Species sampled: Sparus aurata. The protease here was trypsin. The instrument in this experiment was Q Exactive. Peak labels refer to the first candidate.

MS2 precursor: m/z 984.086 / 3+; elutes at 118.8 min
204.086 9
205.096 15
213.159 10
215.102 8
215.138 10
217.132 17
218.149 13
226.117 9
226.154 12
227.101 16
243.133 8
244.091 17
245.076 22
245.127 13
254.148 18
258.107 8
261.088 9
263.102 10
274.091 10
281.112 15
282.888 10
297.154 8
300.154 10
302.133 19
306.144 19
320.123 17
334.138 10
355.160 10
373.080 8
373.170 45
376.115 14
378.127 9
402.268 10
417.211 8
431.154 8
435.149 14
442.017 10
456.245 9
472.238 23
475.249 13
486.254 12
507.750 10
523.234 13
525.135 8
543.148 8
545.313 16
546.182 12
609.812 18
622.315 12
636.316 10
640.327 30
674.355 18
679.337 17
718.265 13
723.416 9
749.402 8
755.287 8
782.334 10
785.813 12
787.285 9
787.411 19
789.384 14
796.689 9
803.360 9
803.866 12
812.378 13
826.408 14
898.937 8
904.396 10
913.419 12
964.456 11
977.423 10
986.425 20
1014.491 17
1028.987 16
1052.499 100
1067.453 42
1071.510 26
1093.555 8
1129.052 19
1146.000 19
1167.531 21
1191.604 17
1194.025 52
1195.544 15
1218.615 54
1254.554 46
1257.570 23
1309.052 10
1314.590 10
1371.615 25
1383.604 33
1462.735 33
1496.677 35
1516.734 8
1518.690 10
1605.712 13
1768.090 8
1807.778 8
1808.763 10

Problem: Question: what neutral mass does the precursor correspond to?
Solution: The neutral mass is 2949.236 Da, from (m/z − 1.00728) × 3.

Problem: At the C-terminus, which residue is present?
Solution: Arginine [R].

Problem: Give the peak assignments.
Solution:
545.313	y5
674.355	y6
789.384	y7
1014.491	y10
507.750	y10(2+)
1071.510	y11
1257.570	y13
1314.590	y14
1371.615	y15
1518.690	y16
1605.712	y17
803.360	y17(2+)
1807.778	y19
904.396	y19(2+)
1067.453	y21(2+)
1194.025	y24(2+)
1309.052	y26(2+)
334.138	b3
718.265	b7
431.154	b4-H2O
546.182	b5-H2O
306.144	a3
226.117	int(PGA)
244.091	int(GGE)
254.148	int(PGV)
320.123	int(GFD)
378.127	int(FDD)
417.211	int(PGVY)
435.149	int(GFDD)
803.866	y17(2+)+i

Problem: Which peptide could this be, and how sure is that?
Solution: {"(ac)-SGFDDPGVYYSDSFGGGEGPGADEGGQKR": 0.99}

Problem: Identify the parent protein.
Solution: DNA replication licensing factor MCM5 (MCM5, A0A671YLI5), residues 2 to 30.